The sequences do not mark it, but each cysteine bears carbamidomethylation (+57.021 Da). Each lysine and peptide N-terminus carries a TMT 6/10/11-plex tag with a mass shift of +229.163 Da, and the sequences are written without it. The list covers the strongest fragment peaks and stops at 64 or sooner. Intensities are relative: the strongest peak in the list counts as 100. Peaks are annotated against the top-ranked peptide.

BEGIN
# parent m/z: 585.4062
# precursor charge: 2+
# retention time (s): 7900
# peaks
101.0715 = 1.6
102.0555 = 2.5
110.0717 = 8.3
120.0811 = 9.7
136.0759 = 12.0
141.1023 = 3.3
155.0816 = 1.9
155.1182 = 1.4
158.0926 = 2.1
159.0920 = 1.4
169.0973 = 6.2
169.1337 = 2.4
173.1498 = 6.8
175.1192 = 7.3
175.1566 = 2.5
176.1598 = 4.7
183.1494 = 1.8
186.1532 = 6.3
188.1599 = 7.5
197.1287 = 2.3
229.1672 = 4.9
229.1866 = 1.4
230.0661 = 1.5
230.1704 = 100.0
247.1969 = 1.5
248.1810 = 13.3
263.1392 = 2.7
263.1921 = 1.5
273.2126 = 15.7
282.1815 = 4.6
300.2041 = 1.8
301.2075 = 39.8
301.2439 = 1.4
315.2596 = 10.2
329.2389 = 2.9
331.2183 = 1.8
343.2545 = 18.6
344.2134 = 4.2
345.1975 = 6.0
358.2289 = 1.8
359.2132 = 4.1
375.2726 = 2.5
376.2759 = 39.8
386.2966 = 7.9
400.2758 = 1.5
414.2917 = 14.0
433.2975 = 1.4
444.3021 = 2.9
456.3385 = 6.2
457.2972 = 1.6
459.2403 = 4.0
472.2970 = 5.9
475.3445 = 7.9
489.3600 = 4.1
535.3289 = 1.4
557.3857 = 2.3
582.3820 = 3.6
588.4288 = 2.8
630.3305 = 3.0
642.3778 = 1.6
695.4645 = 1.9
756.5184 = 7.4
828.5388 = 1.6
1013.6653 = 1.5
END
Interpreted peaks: 230.1704: whole tag, 273.2126: a1, 282.1815: internal-LPA, 301.2075: b1, 376.2759: y1, 386.2966: a2, 414.2917: b2, 475.3445: y2, 582.3820: b4, 588.4288: y3, 695.4645: b5, 756.5184: y5
Proposed peptides:
#1 ALPAIVK (very likely)
Chemical formula: C50[13C]8H102N10[15N]2O12 | Theoretical neutral mass: 1168.7949 Da | Precursor mass error: +2.5 ppm | Neutral mass: 1168.798 Da

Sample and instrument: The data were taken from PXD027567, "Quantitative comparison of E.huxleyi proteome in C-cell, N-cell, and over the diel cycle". Organism(s): Emiliania huxleyi. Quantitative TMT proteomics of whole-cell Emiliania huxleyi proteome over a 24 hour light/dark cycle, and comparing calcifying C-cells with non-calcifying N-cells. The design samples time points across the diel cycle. Cells sonicated in SDS buffer, FASP/on-filter tryptic digest, TMT labelling, C18 desalting; nanoLC (EASY-nLC 1000, C18, 4 h gradient) on Q Exactive HF. Proteins were proteolysed with trypsin. Instrument used: Q Exactive HF. Fragmentation used: HCD.